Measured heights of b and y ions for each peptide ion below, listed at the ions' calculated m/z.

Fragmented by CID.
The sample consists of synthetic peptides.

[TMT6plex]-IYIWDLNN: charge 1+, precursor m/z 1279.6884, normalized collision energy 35
506.318	18	b2
619.402	28	b3
661.294	1	y5
805.481	20	b4
920.508	100	b5
937.441	2	y7
1033.592	47	b6
1147.635	45	b7

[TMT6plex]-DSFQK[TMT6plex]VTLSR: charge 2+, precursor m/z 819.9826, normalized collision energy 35
345.197	5	b1
375.235	1	y3
432.229	2	b2
476.283	3	y4
532.811	3	b5++
575.351	2	y5
579.298	1	b3
582.345	3	b6++
604.372	1	y8++
632.869	5	b7++
647.888	100	y9++
689.411	7	b8++
707.356	2	b4
732.927	9	b9++
932.609	2	y6
1060.668	2	y7
1064.614	3	b5
1163.682	3	b6
1207.736	2	y8
1264.730	1	b7
1294.768	8	y9
1377.814	1	b8
1464.846	6	b9

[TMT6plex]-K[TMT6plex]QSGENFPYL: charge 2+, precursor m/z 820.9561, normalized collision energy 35
295.165	3	y2
392.218	22	y3
494.795	10	b5++
539.286	7	y4
551.816	78	b6++
587.428	7	b1
625.351	84	b7++
653.329	1	y5
673.877	44	b8++
715.487	5	b2
755.409	100	b9++
802.519	3	b3
859.540	2	b4
988.583	11	b5
1102.626	21	b6
1249.694	61	b7

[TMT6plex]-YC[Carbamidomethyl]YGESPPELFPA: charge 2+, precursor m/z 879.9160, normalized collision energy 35
334.176	13	y3
553.264	4	b2
716.328	6	b3
770.408	25	y7
773.349	4	b4
857.440	19	y8
902.392	40	b5
989.424	38	b6
1312.572	6	b9
1425.656	33	b10
1572.724	100	b11

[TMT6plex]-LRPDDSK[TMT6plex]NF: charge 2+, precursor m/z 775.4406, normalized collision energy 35
343.254	1	b1
457.251	1	b6++
499.355	5	b2
596.408	2	b3
635.880	11	b7++
637.387	3	y3
692.901	23	b8++
711.435	57	b4
724.419	100	y4
826.462	95	b5
839.446	49	y5
913.494	1	b6
954.473	1	y6
1051.526	15	y7

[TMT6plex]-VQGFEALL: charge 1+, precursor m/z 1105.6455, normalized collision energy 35
329.239	2	b1
457.297	8	b2
514.319	6	b3
661.387	14	b4
777.414	2	y7
790.430	43	b5
861.467	71	b6
974.551	100	b7